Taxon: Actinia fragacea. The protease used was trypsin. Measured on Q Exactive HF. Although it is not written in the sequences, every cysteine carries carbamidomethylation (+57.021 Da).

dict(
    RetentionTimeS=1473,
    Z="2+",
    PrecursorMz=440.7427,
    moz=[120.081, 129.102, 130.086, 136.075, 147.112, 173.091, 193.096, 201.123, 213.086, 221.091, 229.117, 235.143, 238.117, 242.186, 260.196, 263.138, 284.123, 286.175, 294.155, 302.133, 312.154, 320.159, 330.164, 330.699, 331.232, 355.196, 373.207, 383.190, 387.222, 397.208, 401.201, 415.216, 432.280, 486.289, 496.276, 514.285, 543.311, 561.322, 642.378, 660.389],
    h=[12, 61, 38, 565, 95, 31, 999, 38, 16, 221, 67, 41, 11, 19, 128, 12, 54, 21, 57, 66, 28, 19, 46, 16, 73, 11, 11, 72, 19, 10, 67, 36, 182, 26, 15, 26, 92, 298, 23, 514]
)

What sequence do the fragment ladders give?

The neutral mass is 879.471 Da for the 2+ precursor at m/z 440.7427.

The y-ion series, read from the C-terminus, with a start of 19.018 (water plus a proton):
y1 147.112: +128.094 = K
y2 260.196: +113.084 = L/I
y3 331.232: +71.036 = A
y4 432.280: +101.048 = T
y5 561.322: +129.042 = E
y6 660.389: +99.067 = V
MH+ exceeds the last y ion by 220.09, corresponding to a gap that fits G + Y (order open)

The b series goes from the N-terminus, and its starting value is a proton (1.007):
b2 221.091: +220.084 = a gap that fits G + Y (order open)
b3 320.159: +99.068 = V

The steps fix <220.084>VETALK, where a mass stands for residues that they leave open. L stands for leucine or isoleucine, which have the same mass.

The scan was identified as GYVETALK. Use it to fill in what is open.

220.084 = GY (calculated 220.085)
Whole peptide: calculated 879.470 Da, measured 879.471.

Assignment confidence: 0.99
Fragment ions: 193.096 [a2]; 136.075 [Imm-Y]; 660.389 [y6]; 561.322 [y5]; 221.091 [b2]; 432.280 [y4]; 260.196 [y2]; 147.112 [y1]; 543.311 [y5-H2O]; 331.232 [y3]; 401.201 [int(VETA)]; 229.117 [int(VE)]; 302.133 [int(ETA)]; 129.102 [y1-H2O]; 284.123 [int(ETA-H2O)]; 330.164 [int(VET)]; 235.143 [int(YV-CO)]; 130.086 [y1-NH3]; 201.123 [int(VE-CO)]; 415.216 [int(ETAL)]; 173.091 [int(TA)]; 312.154 [int(VET-H2O)]; 642.378 [y6-H2O]; 286.175 [int(TAL)]; 242.186 [y2-H2O]; 320.159 [b3]; 330.699 [y6^2]; 263.138 [int(YV)]